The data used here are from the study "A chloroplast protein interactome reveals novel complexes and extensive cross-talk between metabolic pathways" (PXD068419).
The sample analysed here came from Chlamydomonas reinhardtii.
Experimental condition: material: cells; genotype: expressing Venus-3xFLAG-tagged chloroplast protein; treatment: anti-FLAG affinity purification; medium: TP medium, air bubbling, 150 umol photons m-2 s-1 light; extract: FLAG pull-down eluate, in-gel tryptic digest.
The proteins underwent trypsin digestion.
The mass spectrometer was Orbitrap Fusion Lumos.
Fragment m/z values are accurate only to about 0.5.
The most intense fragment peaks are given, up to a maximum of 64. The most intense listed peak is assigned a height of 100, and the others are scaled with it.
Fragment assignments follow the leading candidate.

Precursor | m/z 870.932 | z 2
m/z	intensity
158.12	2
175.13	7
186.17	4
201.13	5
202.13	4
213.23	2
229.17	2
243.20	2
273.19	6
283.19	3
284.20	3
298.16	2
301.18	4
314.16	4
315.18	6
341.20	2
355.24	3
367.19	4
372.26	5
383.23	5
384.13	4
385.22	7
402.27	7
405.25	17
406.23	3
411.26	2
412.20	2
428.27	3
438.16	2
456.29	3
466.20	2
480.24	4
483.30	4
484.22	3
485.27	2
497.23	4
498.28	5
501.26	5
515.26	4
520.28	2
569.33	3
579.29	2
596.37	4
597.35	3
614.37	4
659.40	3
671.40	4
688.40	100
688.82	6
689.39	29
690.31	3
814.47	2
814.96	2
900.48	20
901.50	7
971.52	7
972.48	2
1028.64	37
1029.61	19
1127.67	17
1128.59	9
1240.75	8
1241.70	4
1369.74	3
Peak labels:
- 688.40: y6
- 1028.64: y10
- 900.48: y8
- 1029.61: y10 isotope
- 1127.67: y11
- 405.25: y3
- 1128.59: y11 isotope
- 1240.75: y12
- 175.13: y1
- 971.52: y9
- 901.50: y8 isotope
- 273.19: a3
- 501.26: b5
- 372.26: b4
- 301.18: b3
- 614.37: b6
- 596.37: b6-H2O
- 671.40: y6-NH3
- 1241.70: y12 isotope
- 483.30: b5-H2O
- 283.19: b3-H2O
- 1369.74: y13
- 355.24: b4-NH3
- 406.23: y3 isotope
- 972.48: y9 isotope
- 158.12: y1-NH3
- 520.28: y4
ID: VSNAELVGAPDPADVMR, 99%
From protein: RNA helicase (CHLRE_17g727700v5, A0A2K3CQR4) | Protein positions: 456-472 | Observed mass: 1739.849 Da